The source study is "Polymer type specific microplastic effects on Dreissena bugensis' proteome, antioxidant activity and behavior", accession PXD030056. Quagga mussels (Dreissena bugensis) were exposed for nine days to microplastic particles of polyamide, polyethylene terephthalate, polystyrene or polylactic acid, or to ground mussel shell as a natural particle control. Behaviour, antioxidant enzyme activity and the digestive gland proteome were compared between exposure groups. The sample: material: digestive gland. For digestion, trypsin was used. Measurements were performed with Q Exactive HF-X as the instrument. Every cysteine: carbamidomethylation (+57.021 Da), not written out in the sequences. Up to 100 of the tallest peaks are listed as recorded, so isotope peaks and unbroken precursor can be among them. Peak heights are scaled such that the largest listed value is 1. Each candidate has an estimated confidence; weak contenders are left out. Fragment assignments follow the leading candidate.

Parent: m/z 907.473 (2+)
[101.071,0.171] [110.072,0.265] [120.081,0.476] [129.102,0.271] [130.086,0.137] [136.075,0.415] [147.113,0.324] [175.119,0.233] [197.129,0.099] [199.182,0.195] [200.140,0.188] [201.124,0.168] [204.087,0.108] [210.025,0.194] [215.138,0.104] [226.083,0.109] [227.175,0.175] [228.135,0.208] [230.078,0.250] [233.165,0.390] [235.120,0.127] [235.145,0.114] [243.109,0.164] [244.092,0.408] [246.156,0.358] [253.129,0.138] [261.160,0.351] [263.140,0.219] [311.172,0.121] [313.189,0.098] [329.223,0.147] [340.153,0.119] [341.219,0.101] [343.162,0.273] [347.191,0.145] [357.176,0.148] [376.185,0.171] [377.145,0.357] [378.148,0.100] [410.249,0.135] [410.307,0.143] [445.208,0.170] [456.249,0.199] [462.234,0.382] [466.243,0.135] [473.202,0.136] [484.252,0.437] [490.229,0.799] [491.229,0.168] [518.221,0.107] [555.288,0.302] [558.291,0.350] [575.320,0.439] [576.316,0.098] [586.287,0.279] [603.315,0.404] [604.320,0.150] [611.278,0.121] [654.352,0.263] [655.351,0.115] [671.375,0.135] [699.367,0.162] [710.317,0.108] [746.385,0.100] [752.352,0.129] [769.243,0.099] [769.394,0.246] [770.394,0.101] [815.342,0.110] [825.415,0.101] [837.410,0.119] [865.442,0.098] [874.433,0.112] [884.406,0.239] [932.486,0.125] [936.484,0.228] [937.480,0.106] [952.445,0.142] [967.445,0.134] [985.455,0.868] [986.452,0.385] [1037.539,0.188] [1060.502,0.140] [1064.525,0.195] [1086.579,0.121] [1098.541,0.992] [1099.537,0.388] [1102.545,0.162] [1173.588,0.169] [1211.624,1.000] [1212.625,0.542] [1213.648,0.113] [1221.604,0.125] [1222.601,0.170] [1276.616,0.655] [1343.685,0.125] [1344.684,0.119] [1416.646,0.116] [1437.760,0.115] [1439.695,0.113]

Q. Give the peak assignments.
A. 110.072 is imm. H; 120.081 is imm. F; 129.102 is y_1-H2O; 130.086 is y_1-NH3; 147.113 is y_1; 197.129 is internal IT-H2O; 199.182 is internal IL-CO; 200.140 is internal NI-CO; 215.138 is internal IT; 227.175 is internal IL; 228.135 is internal NI; 230.078 is internal DN; 233.165 is a_2; 261.160 is b_2; 341.219 is internal NIL; 343.162 is internal DNI; 347.191 is y_3; 376.185 is b_3; 377.145 is internal FDN; 378.148 is internal FDN 13C; 462.234 is a_4; 466.243 is y_4-H2O; 473.202 is b_4-NH3; 484.252 is y_4; 490.229 is b_4; 491.229 is b_4 13C; 555.288 is y_5; 575.320 is a_5; 586.287 is b_5-NH3; 603.315 is b_5; 604.320 is b_5 13C; 654.352 is y_6; 655.351 is y_6 13C; 699.367 is b_6-NH3; 752.352 is y_7-NH3; 769.394 is y_7; 770.394 is y_7 13C; 825.415 is b_15-H2O 2+; 884.406 is y_8; 967.445 is y_9-H2O; 985.455 is y_9; 986.452 is y_9 13C; 1098.541 is y_10; 1099.537 is y_10 13C; 1211.624 is y_11; 1212.625 is y_11 13C

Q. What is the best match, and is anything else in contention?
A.
1) IFDNILITDDVAHAEK (confidence 0.99)